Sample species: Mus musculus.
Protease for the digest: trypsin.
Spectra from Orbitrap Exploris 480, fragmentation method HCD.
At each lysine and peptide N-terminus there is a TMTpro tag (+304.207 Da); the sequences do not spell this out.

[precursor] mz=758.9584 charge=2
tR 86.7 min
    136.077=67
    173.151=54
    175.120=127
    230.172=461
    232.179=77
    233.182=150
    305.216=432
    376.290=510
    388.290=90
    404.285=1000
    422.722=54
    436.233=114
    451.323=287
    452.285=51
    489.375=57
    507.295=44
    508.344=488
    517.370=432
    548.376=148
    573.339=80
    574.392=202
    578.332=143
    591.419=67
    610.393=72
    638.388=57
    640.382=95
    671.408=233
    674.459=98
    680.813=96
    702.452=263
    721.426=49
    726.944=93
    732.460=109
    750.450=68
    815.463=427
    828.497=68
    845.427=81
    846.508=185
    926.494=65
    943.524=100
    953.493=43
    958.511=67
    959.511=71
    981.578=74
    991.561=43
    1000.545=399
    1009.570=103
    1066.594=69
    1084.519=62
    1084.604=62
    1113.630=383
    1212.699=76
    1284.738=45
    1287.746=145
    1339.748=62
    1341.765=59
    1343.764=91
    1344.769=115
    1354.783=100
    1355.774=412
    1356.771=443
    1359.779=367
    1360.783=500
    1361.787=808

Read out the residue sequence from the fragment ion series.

Precursor neutral mass is 1515.902 Da (m/z 758.9584, charge state 2+).

The y series goes from the C-terminus, and its starting value is water plus a proton (19.018):
y1 451.323: +432.305 = K(+304.21)
y2 508.344: +57.021 = G
y3 671.408: +163.064 = Y
y5 815.463: +144.055 = possibly G + S
y6 943.524: +128.061 = Q
y7 1000.545: +57.021 = G
y8 1113.630: +113.085 = L/I
Step from the final y ion to the whole peptide (MH+): 403.28 = V with the terminal +304.21

Take a proton (1.007) as the start and read the b series from the N-terminus:
b1 404.285: +403.278 = V with the terminal +304.21
b2 517.370: +113.085 = L/I
b3 574.392: +57.022 = G
b4 702.452: +128.060 = Q
b6 846.508: +144.056 = possibly G + S
b7 1009.570: +163.062 = Y
b8 1066.594: +57.024 = G
Delta (MH+ - H2O - last b): 432.30 = K(+304.21)

Putting the steps together: VLGQ[144.056]YGK. This is not a full sequence. Each L may be isoleucine.

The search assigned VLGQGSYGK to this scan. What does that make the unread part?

Gap 144.056 -> GS (144.053)
The peptide's calculated mass is 1515.891 Da.

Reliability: 99%
Annotation: 451.323 [y1]; 508.344 [y2]; 671.408 [y3]; 815.463 [y5]; 943.524 [y6]; 1000.545 [y7]; 1113.630 [y8]; 404.285 [b1]; 517.370 [b2]; 574.392 [b3]; 702.452 [b4]; 846.508 [b6]; 1009.570 [b7]; 1066.594 [b8]; 926.494 [y6-NH3]; 828.497 [b6-H2O]; 991.561 [b7-H2O]; 376.290 [a1]; 489.375 [a2]; 674.459 [a4]; 981.578 [a7]; 750.450 [p-NH3++]; 136.077 [immonium Y]; 305.216 [cleaved tag]